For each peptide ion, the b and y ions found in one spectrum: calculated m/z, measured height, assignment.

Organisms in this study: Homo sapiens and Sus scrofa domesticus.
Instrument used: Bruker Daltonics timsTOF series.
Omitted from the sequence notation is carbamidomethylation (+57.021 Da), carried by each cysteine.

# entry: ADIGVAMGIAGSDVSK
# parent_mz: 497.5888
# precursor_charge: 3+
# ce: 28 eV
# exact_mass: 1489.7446
234.145:0.569(y2) 357.177:0.618(b4) 448.240:0.699(y4) 456.245:0.528(b5)
527.282:0.358(b6) 535.272:0.301(y5) 592.294:0.959(y6) 658.323:0.187(b7)
663.331:1.000(y7) 715.344:0.480(b8) 776.415:0.471(y8) 833.436:0.301(y9)
964.477:0.382(y10) 1035.514:0.390(y11)

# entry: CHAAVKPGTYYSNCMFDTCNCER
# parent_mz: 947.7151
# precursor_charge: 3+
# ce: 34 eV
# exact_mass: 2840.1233
369.134:0.524(b3) 725.333:1.000(b13++) 839.313:0.595(y6) 1001.916:0.762(b17++)
1085.520:0.500(b10) 1101.409:0.107(y8) 1201.487:0.500(y19++) 1237.006:0.845(y20++)
1248.583:0.548(b11)

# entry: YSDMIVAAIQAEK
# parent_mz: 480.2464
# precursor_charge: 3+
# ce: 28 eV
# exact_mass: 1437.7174
276.155:0.400(y2) 347.193:0.667(y3) 366.130:1.000(b3) 475.251:0.327(y4)
497.170:0.333(b4) 588.335:0.364(y5) 610.254:0.782(b5) 659.372:0.388(y6)
709.323:0.509(b6) 730.409:0.491(y7) 780.360:0.061(b7) 829.478:0.509(y8)

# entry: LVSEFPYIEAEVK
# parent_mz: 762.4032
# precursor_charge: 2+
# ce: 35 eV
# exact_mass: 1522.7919
300.192:0.351(b3) 375.224:0.935(y3) 429.234:0.792(b4) 575.304:0.584(y5)
576.303:0.143(b5) 688.388:0.935(y6) 851.451:0.740(y7) 948.504:0.857(y8)
949.503:1.000(b8) 1095.572:0.766(y9) 1224.615:0.493(y10) 1311.647:0.545(y11)

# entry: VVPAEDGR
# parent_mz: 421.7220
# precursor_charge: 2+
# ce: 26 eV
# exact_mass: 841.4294
232.140:0.606(y2) 347.167:0.457(y3) 476.210:0.472(y4) 547.247:1.000(y5)
644.300:0.851(y6) 743.368:0.472(y7)

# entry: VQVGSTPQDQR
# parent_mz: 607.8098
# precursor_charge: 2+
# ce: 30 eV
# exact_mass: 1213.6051
228.134:0.536(b2) 303.178:0.290(y2) 327.203:0.594(b3) 384.224:0.529(b4)
546.263:0.406(y4) 643.316:1.000(y5) 744.363:0.739(y6) 831.396:0.478(y7)
888.417:0.536(y8) 987.485:0.630(y9)

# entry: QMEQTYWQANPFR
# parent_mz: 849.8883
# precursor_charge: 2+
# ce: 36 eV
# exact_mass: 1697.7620
322.187:0.449(y2) 389.149:1.000(b3) 419.240:0.486(y3) 517.208:0.624(b4)
533.283:0.844(y4) 604.320:0.532(y5) 732.379:0.743(y6) 918.458:0.422(y7)